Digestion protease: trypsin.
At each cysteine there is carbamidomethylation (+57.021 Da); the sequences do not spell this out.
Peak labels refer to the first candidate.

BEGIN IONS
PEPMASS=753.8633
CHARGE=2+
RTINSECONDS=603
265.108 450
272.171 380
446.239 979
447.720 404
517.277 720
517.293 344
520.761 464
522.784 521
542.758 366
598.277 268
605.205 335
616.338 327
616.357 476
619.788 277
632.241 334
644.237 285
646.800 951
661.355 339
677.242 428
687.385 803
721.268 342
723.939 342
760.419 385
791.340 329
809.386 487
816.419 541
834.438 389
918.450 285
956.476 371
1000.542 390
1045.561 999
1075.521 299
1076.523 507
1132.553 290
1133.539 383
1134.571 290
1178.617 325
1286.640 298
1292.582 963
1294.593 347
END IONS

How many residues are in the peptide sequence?
Its length is 15 residues.

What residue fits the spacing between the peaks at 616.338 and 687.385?
Taking the difference yields 71.047, in agreement with alanine (A), residue mass 71.037.

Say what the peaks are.
y2 = 272.17, y4 = 446.24, y5 = 517.28, y6 = 616.34, y7 = 687.39, y8 = 816.42, y11 = 1075.52, y12 = 1132.55, y13 = 1292.58, y13^2+ = 646.80

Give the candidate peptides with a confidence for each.
TLCGGTTEAVASSPR
Match confidence: 99%
Also possible: -

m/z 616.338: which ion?
The peak at m/z 616.338 is y6: the last 6 residues (VASSPR), charge 1+.

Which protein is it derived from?
IQ domain-containing protein N (Iqcn, A0A1D5RMD1), residues 464 to 478.

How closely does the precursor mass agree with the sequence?
From the calculated m/z, 753.8645, an error of -1.6 ppm follows.

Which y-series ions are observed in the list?
y2, y4, y5, y6, y7, y8, y11, y12 and y13.